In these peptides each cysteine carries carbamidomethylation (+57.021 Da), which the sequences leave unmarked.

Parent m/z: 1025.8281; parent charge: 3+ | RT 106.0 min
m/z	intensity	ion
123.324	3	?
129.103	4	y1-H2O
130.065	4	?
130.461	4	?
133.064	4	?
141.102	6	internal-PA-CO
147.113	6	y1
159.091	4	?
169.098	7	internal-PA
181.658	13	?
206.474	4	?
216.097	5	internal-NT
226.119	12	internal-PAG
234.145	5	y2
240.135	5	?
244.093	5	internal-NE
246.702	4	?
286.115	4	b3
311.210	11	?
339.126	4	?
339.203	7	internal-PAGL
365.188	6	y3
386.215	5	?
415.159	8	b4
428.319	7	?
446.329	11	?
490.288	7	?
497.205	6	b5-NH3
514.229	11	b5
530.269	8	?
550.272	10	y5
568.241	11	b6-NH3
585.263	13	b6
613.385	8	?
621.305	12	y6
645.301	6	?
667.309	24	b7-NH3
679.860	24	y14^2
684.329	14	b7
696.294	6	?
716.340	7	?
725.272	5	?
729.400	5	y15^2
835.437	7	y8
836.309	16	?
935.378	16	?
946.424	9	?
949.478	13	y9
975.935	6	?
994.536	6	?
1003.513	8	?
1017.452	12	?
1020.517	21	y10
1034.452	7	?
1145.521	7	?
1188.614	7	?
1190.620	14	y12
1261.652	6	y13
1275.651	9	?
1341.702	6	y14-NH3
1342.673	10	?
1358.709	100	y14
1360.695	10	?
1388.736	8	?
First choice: NGNEVAVTTETCDQVVPAGLANTLANAMSK
Estimated probability: 0.99
Modified residues: only the fixed ones | Chemical formula: C126H211N37O48S2 | Precursor mass error: -0.8 ppm | Intensity explained: 59% | Bond coverage: 17 of 29 | Protein match: Murein polymerase (ponA2, A0A5R1Z6W3) | Order not fixed by the main ion series: N1-N3, T8-V15, G19-L20, T23-L24, N26-A27

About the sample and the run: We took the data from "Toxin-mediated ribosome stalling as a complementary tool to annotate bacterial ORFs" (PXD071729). The material is from Mycobacterium tuberculosis H37Rv. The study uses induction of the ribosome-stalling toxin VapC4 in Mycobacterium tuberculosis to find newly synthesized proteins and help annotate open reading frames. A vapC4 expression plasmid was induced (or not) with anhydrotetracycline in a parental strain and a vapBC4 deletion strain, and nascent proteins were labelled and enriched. Proteins were proteolysed with trypsin. The data come from Orbitrap Eclipse.